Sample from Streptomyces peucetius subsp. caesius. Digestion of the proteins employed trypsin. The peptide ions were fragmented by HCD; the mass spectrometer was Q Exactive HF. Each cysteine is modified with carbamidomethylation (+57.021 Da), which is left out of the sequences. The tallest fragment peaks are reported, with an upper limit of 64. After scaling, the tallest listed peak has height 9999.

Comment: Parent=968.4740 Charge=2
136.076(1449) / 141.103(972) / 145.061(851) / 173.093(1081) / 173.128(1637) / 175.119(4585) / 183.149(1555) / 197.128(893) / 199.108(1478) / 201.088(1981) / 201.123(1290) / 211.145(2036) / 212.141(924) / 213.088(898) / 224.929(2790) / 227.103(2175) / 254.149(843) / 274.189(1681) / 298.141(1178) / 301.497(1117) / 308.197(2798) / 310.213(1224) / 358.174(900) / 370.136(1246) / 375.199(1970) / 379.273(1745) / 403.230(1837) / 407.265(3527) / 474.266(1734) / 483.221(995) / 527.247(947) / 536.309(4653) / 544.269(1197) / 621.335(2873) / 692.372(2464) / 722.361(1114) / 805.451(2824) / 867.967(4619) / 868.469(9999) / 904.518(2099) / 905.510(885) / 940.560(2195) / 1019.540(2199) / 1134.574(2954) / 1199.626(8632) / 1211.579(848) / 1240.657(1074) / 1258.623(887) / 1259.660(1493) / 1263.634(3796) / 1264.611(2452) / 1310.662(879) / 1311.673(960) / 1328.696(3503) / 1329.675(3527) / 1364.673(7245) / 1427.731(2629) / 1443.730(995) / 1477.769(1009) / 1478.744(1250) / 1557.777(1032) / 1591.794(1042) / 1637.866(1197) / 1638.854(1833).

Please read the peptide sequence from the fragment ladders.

Precursor: m/z 968.4740; charge: 2+; neutral mass: 1934.933 Da.

Stepping through the y ions from the C-terminus, beginning from water plus a proton (19.018):
y1 175.119: +156.101 = R
y3 375.199: +200.080 = a gap, perhaps A + E
y4 474.266: +99.067 = V
y5 621.335: +147.069 = F
y6 692.372: +71.037 = A
y7 805.451: +113.079 = L/I
y8 904.518: +99.067 = V
y9 1019.540: +115.022 = D
y10 1134.574: +115.034 = D
y11 1263.634: +129.060 = E
y12 1364.673: +101.039 = T
y13 1477.769: +113.096 = L/I
y? 1591.794: +114.025 = possibly N, or G + G
The gap from the last y ion to the whole peptide (MH+) is 344.15, which corresponds to a gap, left open

Combined: {344.15}{114.025}LTEDDVLAFV{200.080}R. These steps give only the mass of each gap. I and L are not distinguished.

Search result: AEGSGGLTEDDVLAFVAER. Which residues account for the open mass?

AEGS weighs 344.133, for the gap of 344.15.
GG weighs 114.043, for the gap of 114.025.
AE weighs 200.080, for the gap of 200.080.
Total: 1934.922 Da calculated, 1934.933 Da from the precursor.

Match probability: 99%
Fragment assignments:
173.093 a_2
175.119 y_1
201.088 b_2
358.174 y_3-NH3
375.199 y_3
474.266 y_4
621.335 y_5
692.372 y_6
805.451 y_7
904.518 y_8
1019.540 y_9
1134.574 y_10
1263.634 y_11
1364.673 y_12
1477.769 y_13
1591.794 y_15
Probably mixed in: SLPPLVEPAAELTVDEVR (2+, m/z 968.03): b_2 201.123, y_2 274.189, y_3 403.230, y_11 1199.626, y_13 1427.731, y_15 1637.866